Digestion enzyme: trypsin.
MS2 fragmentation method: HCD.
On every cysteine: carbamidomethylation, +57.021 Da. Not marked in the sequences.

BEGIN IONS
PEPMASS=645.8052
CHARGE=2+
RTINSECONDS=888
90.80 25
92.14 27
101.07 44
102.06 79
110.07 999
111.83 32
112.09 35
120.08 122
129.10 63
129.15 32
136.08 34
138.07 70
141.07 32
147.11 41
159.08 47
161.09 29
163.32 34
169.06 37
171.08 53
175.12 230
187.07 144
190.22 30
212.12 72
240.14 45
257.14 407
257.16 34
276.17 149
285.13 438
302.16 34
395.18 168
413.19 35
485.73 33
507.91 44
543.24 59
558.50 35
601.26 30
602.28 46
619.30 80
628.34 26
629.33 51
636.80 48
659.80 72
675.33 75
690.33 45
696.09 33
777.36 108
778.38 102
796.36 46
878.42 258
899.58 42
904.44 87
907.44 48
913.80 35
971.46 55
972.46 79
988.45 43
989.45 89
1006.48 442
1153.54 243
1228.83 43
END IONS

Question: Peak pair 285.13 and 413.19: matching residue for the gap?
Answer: Gap 128.06: glutamine (Q), residue mass 128.06.

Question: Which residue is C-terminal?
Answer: Arginine (R).

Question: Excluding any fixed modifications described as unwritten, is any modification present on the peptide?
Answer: No modification to report.

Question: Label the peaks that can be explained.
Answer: 110.07 imm H, 1006.48 y9, 285.13 b2, 257.14 a2, 878.42 y8, 1153.54 y10, 175.12 y1, 395.18 b3-H2O, 120.08 imm F, 777.36 y7, 989.45 y9-NH3, 619.30 y5, 636.80 prec-H2O²⁺, 159.08 internal SA, 690.33 y6, 101.07 imm Q, 988.45 y9-H2O, 413.19 b3, 112.09 imm R-NH3, 141.07 internal SA-H2O, 601.26 b5

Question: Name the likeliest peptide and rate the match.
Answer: HFQTSAGNCLR
Confidence: near certain, 99%

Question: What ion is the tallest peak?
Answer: Ion imm H is the peak at m/z 110.07: the immonium ion of histidine.

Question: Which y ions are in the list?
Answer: y1, y5, y6, y7, y8, y9 and y10.

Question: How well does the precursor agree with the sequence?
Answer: The m/z calculates to 645.8040, so the error is +1.8 ppm.

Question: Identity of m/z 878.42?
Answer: Peak at m/z 878.42, assigned y8: the last 8 residues (TSAGNCLR), charge 1+.